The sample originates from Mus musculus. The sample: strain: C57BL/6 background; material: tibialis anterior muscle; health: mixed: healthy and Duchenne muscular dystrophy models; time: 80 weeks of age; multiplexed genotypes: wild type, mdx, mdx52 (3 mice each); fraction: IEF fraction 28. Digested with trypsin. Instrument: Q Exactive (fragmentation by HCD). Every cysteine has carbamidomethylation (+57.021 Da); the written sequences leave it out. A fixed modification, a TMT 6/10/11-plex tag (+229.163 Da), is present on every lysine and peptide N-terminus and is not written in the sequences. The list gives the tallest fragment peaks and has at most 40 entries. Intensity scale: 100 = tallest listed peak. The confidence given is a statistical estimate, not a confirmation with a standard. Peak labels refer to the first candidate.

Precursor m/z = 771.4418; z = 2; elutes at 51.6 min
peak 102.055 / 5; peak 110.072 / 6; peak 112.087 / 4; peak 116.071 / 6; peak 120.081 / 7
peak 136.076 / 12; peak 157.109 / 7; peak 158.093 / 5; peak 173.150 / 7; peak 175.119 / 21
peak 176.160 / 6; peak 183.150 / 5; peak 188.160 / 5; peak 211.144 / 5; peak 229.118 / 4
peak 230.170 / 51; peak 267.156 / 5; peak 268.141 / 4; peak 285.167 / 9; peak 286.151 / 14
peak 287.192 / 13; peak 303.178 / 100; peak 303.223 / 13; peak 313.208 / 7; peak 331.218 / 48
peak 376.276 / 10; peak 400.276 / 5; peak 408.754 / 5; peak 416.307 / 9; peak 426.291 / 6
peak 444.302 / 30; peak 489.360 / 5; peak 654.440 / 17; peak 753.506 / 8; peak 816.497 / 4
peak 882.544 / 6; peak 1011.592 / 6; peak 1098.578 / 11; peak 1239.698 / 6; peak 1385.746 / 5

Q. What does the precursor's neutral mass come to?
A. 1540.869 Da, where the mass equals 2 times (m/z − 1.00728).

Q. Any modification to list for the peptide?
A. Nope.

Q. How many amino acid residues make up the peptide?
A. 11 residues.

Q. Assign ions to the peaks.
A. 175.119 -> y1, 303.178 -> y2, 1098.578 -> y9, 331.218 -> b1, 444.302 -> b2, 654.440 -> b4, 753.506 -> b5, 882.544 -> b6, 1011.592 -> b7, 1239.698 -> b9, 157.109 -> y1-H2O, 158.093 -> y1-NH3, 285.167 -> y2-H2O, 286.151 -> y2-NH3, 426.291 -> b2-H2O, 303.223 -> a1, 416.307 -> a2, 183.150 -> internal-LP-CO, 211.144 -> internal-LP, 229.118 -> internal-VE, 102.055 -> immonium E, 112.087 -> immonium R-NH3, 230.170 -> cleaved tag

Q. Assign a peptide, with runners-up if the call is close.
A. TLPLVEEIDQR
Reliability: very strong

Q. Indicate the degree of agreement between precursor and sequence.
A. The m/z should be 771.4405 in theory, so the error is +1.7 ppm.

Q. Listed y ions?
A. y1, y2 and y9.